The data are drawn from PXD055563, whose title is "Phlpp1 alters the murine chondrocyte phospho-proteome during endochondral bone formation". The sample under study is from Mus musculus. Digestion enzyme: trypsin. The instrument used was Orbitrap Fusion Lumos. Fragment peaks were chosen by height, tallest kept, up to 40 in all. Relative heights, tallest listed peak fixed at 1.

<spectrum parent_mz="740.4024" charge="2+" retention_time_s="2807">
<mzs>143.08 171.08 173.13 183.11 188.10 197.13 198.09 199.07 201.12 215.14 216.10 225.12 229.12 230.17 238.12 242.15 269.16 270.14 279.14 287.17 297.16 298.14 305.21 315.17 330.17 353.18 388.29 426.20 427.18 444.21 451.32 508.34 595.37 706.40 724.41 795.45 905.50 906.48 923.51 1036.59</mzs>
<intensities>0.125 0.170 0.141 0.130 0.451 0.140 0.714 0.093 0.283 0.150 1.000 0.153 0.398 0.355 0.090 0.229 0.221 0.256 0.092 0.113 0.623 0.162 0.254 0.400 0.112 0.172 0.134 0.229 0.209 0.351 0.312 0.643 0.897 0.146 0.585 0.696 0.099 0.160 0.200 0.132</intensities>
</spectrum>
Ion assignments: 451.32: y1 +K(+304.21) | 508.34: y2 +G | 595.37: y3 +S | 724.41: y4 +E | 795.45: y5 +A | 923.51: y6 +Q | 1036.59: y7 +L | 216.10: b2 +NT | 315.17: b3 +V | 444.21: b4 +E | 706.40: y4-18 | 905.50: y6-18 | 906.48: y6-17 | 198.09: b2-18 | 199.07: b2-17 | 297.16: b3-18 | 298.14: b3-17 | 426.20: b4-18 | 427.18: b4-17 | 188.10: a2 | 287.17: a3 | 173.13: TV-28 internal | 183.11: TV-18 internal | 201.12: TV internal | 229.12: VE internal | 242.15: LQ internal | 330.17: TVE internal | 305.21: cleaved tag
Shortlist:
1) NTVELQAESGK(+304.21), probability 0.99
Calculated monoisotopic mass: 1478.7901 Da
Cleavages seen: 9 of 10
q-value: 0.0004
Protein: Protein phosphatase 1G (Ppm1g, Q61074)
Order taken from the database: N1-T2